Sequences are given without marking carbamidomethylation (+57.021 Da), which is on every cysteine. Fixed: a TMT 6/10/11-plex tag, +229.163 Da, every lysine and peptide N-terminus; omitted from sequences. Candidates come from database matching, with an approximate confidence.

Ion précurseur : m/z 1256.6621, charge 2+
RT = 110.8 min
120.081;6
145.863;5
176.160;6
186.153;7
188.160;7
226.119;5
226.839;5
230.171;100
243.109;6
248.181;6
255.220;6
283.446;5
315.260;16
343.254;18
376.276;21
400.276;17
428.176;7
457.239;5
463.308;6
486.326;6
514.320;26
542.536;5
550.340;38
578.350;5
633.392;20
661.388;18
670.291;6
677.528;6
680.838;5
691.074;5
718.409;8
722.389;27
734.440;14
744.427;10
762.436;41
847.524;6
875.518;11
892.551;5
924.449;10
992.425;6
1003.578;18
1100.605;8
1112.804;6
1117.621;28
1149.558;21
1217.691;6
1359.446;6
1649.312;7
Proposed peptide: IGNFTIQNVFPQSDGDSSK, 99%
Chemical formula: C105[13C]8H176N26[15N]2O36; Precursor error: +3.4 ppm; Share of listed intensity explained: 81%; Measured neutral mass: 2511.310 Da; Order not shown by the fragments: V9-F10, P11-Q12, S13-D14, G15-D16
Matched peaks: 376.276 y1, 463.308 y2, 550.340 y3, 722.389 y5, 924.449 y7, 1149.558 y9, 343.254 b1, 400.276 b2, 514.320 b3, 661.388 b4, 762.436 b5, 875.518 b6, 1003.578 b7, 1117.621 b8, 744.427 b5-H2O, 1100.605 b8-NH3, 315.260 a1, 486.326 a3, 633.392 a4, 734.440 a5, 847.524 a6, 226.119 int(PQ), 243.109 int(QN), 428.176 int(PQSD), 457.239 int(TIQN), 120.081 imm. F, 230.171 cleaved tag

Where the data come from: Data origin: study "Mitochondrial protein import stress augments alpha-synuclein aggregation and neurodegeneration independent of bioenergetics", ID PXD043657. Taxon: Mus musculus. Experimental condition: material: spinal cord, Triton X-100 insoluble fraction; extract: 0.5% Triton X-100 insoluble fraction. The protease used was trypsin. The mass spectrometer used for acquisition was Orbitrap Fusion Lumos.